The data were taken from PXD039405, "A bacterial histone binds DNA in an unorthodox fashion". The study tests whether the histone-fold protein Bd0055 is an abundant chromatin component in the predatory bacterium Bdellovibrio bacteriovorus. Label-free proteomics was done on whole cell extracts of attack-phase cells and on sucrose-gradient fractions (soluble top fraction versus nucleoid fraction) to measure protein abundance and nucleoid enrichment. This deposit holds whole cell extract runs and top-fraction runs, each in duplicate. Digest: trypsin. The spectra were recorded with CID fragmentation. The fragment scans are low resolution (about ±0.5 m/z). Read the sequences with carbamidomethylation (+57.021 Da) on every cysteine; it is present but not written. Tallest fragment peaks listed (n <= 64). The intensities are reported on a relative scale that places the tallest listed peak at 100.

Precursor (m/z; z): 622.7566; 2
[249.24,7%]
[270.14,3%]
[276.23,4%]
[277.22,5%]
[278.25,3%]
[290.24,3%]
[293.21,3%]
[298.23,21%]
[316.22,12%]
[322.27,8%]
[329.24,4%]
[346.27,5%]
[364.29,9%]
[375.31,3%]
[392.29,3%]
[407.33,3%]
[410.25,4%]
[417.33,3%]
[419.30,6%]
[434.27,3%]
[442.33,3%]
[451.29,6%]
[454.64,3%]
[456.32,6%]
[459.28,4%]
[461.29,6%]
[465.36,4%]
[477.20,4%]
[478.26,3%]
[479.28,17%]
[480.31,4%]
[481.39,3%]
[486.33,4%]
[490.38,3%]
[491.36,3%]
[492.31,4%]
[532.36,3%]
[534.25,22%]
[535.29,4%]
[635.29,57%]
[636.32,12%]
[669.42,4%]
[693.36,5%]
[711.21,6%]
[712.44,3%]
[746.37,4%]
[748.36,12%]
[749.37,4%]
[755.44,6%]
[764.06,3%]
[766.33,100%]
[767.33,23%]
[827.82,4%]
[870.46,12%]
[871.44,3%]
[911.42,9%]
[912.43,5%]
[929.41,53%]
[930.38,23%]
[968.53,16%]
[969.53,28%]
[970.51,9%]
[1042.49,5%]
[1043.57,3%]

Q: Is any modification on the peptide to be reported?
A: No, nothing to report.

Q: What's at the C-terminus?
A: R, that is, arginine.

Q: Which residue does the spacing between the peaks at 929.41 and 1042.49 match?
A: The gap equals 113.08 and corresponds to leucine or isoleucine (L/I), which has a residue mass of 113.08.

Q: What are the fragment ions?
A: 290.24 y2; 298.23 b3-H2O; 316.22 b3; 419.30 y3; 451.29 a4; 461.29 b4-H2O; 479.28 b4; 480.31 b4 M+1; 534.25 y4; 535.29 y4 M+1; 635.29 y5; 636.32 y5 M+1; 693.36 b6-H2O; 748.36 y6-H2O; 766.33 y6; 767.33 y6 M+1; 911.42 y7-H2O; 929.41 y7; 930.38 y7 M+1; 1042.49 y8; 1043.57 y8 M+1

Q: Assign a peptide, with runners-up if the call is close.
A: {"DSLYMTDEDR": "confident"}

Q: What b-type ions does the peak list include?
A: b3 and b4.

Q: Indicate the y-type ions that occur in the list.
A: y2, y3, y4, y5, y6, y7 and y8.

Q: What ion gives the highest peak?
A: The peak at m/z 766.33 is y6: the last 6 residues (MTDEDR), charge 1+.

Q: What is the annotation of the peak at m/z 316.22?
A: You are looking at b3 at m/z 316.22, which corresponds to the first 3 residues (DSL), charge 1+.